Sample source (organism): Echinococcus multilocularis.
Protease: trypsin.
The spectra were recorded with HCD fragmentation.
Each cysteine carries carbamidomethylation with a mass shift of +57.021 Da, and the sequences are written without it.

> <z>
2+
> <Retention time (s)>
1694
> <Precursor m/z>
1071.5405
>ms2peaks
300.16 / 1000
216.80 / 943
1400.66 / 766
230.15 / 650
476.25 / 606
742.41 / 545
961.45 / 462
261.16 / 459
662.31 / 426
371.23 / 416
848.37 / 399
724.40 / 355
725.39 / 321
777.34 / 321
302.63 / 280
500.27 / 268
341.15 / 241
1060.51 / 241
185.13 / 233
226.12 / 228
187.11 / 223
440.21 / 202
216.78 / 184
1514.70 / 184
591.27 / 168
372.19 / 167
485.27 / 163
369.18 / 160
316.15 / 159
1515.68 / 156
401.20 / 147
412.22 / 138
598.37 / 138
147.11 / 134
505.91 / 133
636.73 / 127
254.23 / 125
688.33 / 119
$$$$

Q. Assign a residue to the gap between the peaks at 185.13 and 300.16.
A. The spacing comes out at 115.03. That corresponds to aspartate (D), residue mass 115.03.

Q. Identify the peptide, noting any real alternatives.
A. LADVTKNPENVLADADSQNK
Assignment confidence: secure, 99%
Other candidates: -

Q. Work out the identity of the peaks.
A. 147.11 is y1; 261.16 is y2; 476.25 is y4; 591.27 is y5; 662.31 is y6; 777.34 is y7; 848.37 is y8; 961.45 is y9; 1060.51 is y10; 1400.66 is y13; 1514.70 is y14; 185.13 is b2; 300.16 is b3; 500.27 is b5; 742.41 is b7; 372.19 is y3-NH3; 724.40 is b7-H2O; 230.15 is internal TK; 316.15 is internal DVT; 341.15 is internal NPE; 440.21 is internal PENV

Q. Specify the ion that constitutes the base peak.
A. The ion at m/z 300.16 is b3, corresponding to the first 3 residues (LAD), charge 1+.

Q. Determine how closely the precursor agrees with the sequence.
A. Theoretical m/z = 1071.5373, thus error = +3.0 ppm.

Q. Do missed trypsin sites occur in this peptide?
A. 1; cleavage was missed after K6.

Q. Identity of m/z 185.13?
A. mz=185.13; ion=b2; description=the first 2 residues (LA), charge 1+